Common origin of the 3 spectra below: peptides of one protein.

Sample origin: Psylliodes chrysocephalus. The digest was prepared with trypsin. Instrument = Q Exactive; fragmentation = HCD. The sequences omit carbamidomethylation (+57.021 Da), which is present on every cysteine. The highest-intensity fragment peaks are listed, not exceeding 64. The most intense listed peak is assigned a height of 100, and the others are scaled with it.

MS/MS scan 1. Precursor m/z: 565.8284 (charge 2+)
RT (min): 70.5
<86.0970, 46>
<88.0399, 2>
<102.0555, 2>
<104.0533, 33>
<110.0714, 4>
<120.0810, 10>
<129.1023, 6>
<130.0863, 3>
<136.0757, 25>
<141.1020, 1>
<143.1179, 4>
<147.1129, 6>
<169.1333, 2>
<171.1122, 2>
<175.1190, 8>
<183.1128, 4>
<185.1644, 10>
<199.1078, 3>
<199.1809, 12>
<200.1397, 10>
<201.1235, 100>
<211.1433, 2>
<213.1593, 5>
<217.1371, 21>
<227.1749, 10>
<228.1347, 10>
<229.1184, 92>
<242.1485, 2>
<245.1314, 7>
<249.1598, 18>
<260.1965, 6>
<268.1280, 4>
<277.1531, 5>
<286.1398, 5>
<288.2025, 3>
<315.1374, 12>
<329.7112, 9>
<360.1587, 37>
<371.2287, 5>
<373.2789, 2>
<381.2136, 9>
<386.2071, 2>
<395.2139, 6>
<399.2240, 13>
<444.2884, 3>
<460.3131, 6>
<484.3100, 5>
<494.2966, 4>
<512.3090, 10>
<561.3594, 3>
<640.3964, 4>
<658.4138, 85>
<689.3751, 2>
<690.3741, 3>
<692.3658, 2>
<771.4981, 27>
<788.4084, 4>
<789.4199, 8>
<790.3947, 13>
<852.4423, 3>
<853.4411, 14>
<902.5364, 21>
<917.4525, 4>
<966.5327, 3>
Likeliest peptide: DLMLPTSILK 99%
What each peak is:
86.0970	imm L/I
88.0399	a1
104.0533	imm M
129.1023	y1-H2O
130.0863	y1-NH3
147.1129	y1
171.1122	internal PT-CO
199.1078	internal PT
199.1809	internal IL-CO
201.1235	a2
211.1433	internal LP
217.1371	internal LM-CO
227.1749	internal IL
229.1184	b2
245.1314	internal LM
260.1965	y2
268.1280	internal PTS-H2O
286.1398	internal PTS
329.7112	y6^2
360.1587	b3
373.2789	y3
399.2240	internal LPTS
460.3131	y4
512.3090	internal PTSIL
561.3594	y5
658.4138	y6
771.4981	y7
853.4411	b8-H2O
902.5364	y8
966.5327	b9-H2O

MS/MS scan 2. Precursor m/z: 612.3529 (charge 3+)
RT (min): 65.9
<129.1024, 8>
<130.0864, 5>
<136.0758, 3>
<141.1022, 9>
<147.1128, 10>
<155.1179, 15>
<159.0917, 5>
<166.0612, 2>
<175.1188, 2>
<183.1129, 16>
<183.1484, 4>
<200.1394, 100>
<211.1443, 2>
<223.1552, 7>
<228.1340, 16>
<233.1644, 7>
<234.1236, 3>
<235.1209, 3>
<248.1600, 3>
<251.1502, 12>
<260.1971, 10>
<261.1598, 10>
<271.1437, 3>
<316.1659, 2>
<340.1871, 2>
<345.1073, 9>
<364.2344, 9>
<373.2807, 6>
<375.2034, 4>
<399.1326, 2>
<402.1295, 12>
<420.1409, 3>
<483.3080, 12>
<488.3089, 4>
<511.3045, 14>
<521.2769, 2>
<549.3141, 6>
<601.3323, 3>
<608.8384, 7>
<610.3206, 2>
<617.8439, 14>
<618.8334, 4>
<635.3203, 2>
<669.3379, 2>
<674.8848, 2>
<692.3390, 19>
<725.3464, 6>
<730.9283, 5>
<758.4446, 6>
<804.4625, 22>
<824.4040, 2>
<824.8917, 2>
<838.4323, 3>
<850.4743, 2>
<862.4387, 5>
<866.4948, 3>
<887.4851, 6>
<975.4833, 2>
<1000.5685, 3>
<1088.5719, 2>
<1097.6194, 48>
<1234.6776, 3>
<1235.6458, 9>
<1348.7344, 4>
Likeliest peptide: NIFLLHPIEGNVDILK 99%
What each peak is:
129.1024	y1-H2O
130.0864	y1-NH3
147.1128	y1
183.1484	internal PI-CO
200.1394	a2
211.1443	internal PI
223.1552	internal LH-CO
228.1340	b2
233.1644	internal IF-CO
235.1209	internal HP
251.1502	internal LH
260.1971	y2
261.1598	internal IF
340.1871	internal PIE
364.2344	internal LLH
373.2807	y3
375.2034	b3
488.3089	y4
511.3045	internal FLLH
549.3141	y10^2
608.8384	y11-H2O^2
610.3206	internal PIEGNV
617.8439	y11^2
730.9283	y13^2
758.4446	y7
804.4625	y14^2
887.4851	y8
1000.5685	y9
1097.6194	y10
1234.6776	y11

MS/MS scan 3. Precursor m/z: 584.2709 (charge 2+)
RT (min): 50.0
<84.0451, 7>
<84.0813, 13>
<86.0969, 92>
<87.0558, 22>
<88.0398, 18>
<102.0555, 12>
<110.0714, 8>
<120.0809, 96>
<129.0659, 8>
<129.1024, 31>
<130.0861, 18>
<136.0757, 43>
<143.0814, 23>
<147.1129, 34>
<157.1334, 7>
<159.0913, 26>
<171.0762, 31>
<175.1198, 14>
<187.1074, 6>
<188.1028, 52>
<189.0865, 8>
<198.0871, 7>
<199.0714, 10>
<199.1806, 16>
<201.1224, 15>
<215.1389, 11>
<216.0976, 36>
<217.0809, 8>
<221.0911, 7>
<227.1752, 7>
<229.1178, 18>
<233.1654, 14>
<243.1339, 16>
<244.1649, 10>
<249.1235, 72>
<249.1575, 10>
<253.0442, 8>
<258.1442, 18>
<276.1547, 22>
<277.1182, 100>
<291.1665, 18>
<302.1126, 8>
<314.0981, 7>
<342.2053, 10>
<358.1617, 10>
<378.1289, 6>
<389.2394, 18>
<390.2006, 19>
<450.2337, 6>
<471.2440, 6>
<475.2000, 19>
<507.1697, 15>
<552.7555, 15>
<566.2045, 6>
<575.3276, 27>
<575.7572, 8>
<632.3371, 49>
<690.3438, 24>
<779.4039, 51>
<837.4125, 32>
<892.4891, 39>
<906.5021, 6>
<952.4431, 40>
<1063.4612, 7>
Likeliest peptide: NTDFDWLEK 99%
What each peak is:
84.0451	imm E-H2O
84.0813	imm K-NH3
86.0969	imm L/I
87.0558	a1
88.0398	imm D
102.0555	imm E
120.0809	imm F
129.1024	y1-H2O
130.0861	y1-NH3
147.1129	y1
159.0913	imm W
188.1028	a2
189.0865	internal TD-CO
198.0871	b2-H2O
199.0714	b2-NH3
215.1389	internal LE-CO
216.0976	b2
217.0809	internal TD
243.1339	internal LE
258.1442	y2-H2O
276.1547	y2
302.1126	internal DW
314.0981	b3-NH3
378.1289	internal DFD
389.2394	y3
575.7572	precursor-NH3^2
690.3438	y5
837.4125	y6
952.4431	y7
Another precursor seems to contribute: FELFGGNISGK, charge 2, m/z 584.80; its peaks: b2 277.1182, y3 291.1665, b3 390.2006, y7 632.3371, y8 779.4039, y9 892.4891

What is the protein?
Fatty acid synthase (PSYICH_LOCUS3221, A0A9P0G9W7).